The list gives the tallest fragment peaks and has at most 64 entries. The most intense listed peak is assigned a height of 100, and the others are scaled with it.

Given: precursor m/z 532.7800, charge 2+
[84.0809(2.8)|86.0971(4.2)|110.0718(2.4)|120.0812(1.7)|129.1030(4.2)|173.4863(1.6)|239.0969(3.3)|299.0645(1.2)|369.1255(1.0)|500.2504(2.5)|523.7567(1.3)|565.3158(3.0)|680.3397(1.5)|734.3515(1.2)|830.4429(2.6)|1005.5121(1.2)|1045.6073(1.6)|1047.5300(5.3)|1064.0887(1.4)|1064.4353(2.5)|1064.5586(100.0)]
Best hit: RLDDSFVRG
Assignment confidence: 90%
Lower-ranked matches: none
Molecular formula: C45H73N15O15 | Bond coverage: 3 of 8 | From protein: DnaJ homolog subfamily C member 7 (DNAJC7, Q99615) | Neutral mass: 1063.545 Da | Order taken from the database: R1-D3, S5-F6, V7-G9
Matched peaks:
ion	m/z
imm L/I	86.0971
imm F	120.0812
b(4)	500.2504
y(5)	565.3158
y(6)	680.3397
b(6)	734.3515

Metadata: Species: Homo sapiens. Experimental condition: run type: fraction series; strain: SK-N-MC expressing HLA-A*02:01; material: cells; health: Ewing sarcoma; treatment: untreated; extract: HLA class I peptides (bb7.2 immunoprecipitation); fraction: 6. The peptides were measured without protease digestion. Measured on Orbitrap Fusion.